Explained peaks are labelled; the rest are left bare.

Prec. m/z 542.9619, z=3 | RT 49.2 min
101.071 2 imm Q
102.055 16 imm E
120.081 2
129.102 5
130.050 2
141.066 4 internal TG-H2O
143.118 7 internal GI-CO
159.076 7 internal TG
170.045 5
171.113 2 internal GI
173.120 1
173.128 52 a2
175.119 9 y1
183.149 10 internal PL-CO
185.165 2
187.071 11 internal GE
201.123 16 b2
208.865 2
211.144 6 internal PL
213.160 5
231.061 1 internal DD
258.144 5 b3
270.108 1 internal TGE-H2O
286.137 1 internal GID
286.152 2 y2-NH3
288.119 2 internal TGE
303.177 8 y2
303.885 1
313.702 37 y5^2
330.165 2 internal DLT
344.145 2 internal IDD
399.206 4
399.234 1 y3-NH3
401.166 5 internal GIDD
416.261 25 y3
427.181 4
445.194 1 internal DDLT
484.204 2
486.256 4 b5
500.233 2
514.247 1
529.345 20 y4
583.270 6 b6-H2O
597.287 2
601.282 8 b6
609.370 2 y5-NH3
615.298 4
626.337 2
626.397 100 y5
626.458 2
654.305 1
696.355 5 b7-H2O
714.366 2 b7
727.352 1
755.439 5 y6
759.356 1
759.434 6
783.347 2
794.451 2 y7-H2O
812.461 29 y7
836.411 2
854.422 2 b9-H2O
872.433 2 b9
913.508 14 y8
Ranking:
1. TVGIDDLTGEPLIQR [firm]
Elemental formula: C70H119N19O25
Precursor mass error: +0.9 ppm
Share of listed intensity explained: 88%
Cleavages seen: 12 of 14
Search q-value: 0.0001
Measured neutral mass: 1625.864 Da

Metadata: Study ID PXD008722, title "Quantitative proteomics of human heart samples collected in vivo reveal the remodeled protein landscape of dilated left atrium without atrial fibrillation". organism=Homo sapiens. Sample details: material: right atrium biopsy; clinical group: mitral valve regurgitation; fraction: 8. Cleavage enzyme: trypsin. The measurements used Q Exactive as the mass spectrometer and HCD for fragmentation.